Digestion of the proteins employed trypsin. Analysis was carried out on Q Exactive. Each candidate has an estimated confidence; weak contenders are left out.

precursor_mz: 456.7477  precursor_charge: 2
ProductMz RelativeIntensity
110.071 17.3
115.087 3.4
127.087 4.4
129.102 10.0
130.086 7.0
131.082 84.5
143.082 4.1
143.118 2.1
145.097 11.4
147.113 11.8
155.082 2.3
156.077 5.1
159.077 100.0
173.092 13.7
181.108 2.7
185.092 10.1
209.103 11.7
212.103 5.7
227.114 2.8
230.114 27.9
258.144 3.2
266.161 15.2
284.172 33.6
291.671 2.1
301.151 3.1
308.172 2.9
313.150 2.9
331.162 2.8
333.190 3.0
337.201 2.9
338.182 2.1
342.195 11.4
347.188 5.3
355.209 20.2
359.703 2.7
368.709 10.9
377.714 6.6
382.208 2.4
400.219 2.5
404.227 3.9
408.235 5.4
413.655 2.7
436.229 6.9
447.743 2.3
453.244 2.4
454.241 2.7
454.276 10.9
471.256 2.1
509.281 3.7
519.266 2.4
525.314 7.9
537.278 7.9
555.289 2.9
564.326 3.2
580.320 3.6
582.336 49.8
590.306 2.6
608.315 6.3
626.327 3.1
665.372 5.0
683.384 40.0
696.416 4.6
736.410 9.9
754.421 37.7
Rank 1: SAATGAVAHK
Assignment confidence: 99%
Mass error: -1.8 ppm
Bonds covered: 8 of 9
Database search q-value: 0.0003
Neutral mass: 911.481 Da
Stretches of unproven order: S1-A2
Fragment annotation: 147.113: y1 | 284.172: y2 | 355.209: y3 | 454.276: y4 | 525.314: y5 | 582.336: y6 | 291.671: y6^2 | 683.384: y7 | 342.195: y7^2 | 754.421: y8 | 377.714: y8^2 | 159.077: b2 | 230.114: b3 | 331.162: b4 | 129.102: y1-18 | 130.086: y1-17 | 266.161: y2-18 | 337.201: y3-18 | 338.182: y3-17 | 665.372: y7-18 | 333.190: y7-18^2 | 736.410: y8-18 | 368.709: y8-18^2 | 404.227: y9-18^2 | 212.103: b3-18 | 313.150: b4-18 | 131.082: a2 | 447.743: precursor-18^2 | 115.087: internal-AA-28 | 143.082: internal-AA | 145.097: internal-AT-28 | 155.082: internal-AT-18 | 173.092: internal-AT | 181.108: internal-AH-28 | 209.103: internal-AH | 301.151: internal-AATG | 308.172: internal-VAH | 110.071: imm. H